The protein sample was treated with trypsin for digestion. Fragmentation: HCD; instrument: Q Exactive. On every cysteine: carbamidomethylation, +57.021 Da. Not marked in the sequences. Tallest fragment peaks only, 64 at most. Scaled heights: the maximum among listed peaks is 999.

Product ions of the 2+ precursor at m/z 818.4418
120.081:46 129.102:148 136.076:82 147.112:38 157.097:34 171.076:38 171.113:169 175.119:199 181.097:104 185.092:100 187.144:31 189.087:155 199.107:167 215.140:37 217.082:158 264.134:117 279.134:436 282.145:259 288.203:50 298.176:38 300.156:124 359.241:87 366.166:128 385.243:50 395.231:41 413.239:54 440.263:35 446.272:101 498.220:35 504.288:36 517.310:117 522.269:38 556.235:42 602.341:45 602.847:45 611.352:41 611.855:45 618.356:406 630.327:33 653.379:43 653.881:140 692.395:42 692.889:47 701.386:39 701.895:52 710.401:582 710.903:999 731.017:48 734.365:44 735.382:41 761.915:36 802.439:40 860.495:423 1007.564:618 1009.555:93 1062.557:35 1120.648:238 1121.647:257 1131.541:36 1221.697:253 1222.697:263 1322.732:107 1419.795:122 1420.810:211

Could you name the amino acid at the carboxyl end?
Arginine, i.e. R.

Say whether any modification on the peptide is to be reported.
Yes, a diglycine remnant of ubiquitin on K8.

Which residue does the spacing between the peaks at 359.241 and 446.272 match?
Gap: 87.031 | Match: serine (S) | Residue mass: 87.032

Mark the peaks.
y1 +R at 175.12, y2 +L at 288.20, y3 +A at 359.24, y4 +S at 446.27, y5 +A at 517.31, y6 +T at 618.36, y7 +K[GG] at 860.50, y8 +F at 1007.56, y8^2 at 504.29, y9 +L at 1120.65, y10 +T at 1221.70, y10^2 at 611.35, y11 +T at 1322.73, y12 +P at 1419.80, y12^2 at 710.40, b2 +SE at 217.08, y10-18^2 at 602.34, y12-17^2 at 701.90, b5-18 at 498.22, a2 at 189.09, int(PT-28) at 171.11, int(PT-18) at 181.10, int(TL-28) at 187.14, int(PT) at 199.11, int(TL) at 215.14, int(PTT-18) at 282.15, int(PTT) at 300.16, int(PTTL) at 413.24, immonium F at 120.08, y10-18^2 isotope at 602.85, y10^2 isotope at 611.86, y12^2 isotope at 710.90, y9 isotope at 1121.65, y10 isotope at 1222.70

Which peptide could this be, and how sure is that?
* SEPTTLFK[GG]TASALR, 99%